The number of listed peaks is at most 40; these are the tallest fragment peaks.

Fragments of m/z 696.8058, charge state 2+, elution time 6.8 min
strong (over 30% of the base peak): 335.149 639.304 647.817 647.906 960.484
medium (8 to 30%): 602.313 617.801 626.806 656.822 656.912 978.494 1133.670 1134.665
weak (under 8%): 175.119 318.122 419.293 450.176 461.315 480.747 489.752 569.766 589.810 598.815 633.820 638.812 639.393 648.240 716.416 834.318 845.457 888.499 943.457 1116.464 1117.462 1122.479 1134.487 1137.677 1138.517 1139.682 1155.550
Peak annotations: 175.119 [y1 +R]; 335.149 [y2 +C[+57.0215]]; 450.176 [y3 +D]; 461.315 [b1 +[+304.2071]-R]; 318.122 [y2-NH3]; 648.240 [y5-H3PO4]; 834.318 [y6-H3PO4]; 716.416 [b3-H3PO4]; 845.457 [b4-H3PO4]; 960.484 [b5-H3PO4]; 480.747 [b5-H3PO4²⁺]; 647.817 [precursor-H3PO4²⁺]
Ranked matches:
- [+304.2071]-RWS[+79.9663]EDC[+57.0215]R, 0.99
Modifications: a TMTpro tag on the N-terminus, phosphorylation on S3 and carbamidomethylation on C6
Formula: C48[13C]7H87N16[15N]2O20PS
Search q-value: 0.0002
Residues whose order the peaks leave open: W2-E4

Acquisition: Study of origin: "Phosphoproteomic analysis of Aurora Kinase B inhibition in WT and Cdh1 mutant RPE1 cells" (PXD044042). The analysed material came from Homo sapiens. Conditions of this sample: strain: RPE1; material: cells; tmt mix: wild type and Cdh1 mutant, barasertib and untreated. Proteolysis: trypsin. Fragmentation: HCD; instrument: Orbitrap Eclipse.